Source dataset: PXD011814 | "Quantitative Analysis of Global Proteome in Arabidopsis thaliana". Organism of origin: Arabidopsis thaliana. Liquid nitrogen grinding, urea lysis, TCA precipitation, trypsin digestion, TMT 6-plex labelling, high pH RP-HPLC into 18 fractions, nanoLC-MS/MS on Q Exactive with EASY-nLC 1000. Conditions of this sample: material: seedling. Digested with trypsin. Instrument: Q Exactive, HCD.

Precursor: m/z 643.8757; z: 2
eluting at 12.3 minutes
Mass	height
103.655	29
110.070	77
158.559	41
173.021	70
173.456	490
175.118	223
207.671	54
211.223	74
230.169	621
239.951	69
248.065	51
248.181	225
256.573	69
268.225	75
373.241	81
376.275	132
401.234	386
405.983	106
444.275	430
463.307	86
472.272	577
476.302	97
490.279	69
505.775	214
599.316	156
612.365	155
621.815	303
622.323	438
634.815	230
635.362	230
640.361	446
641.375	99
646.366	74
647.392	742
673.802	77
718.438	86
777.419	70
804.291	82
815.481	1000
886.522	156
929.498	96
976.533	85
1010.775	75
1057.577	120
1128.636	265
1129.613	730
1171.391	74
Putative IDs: {"[TMT6plex]-GNAPAPSSK[TMT6plex]": "99%"}
Modified residues: a TMT 6/10/11-plex tag on the N-terminus and a TMT 6/10/11-plex tag on K9; Precursor mass error: -2.1 ppm; Matched intensity: 50%; Backbone bonds with an ion: 5 of 8; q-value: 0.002; Order taken from the database: G1-N2, P4-A5, P6-S7
What each peak is: y1+ (376.28) | y2+ (463.31) | y4+ (647.39) | y6+ (815.48) | y7+ (886.52) | b2+ (401.23) | b3+ (472.27) | b5+ (640.36) | a2+ (373.24) | a3+ (444.28) | a5+ (612.37) | parent-NH3++ (635.36) | tag ion (230.17)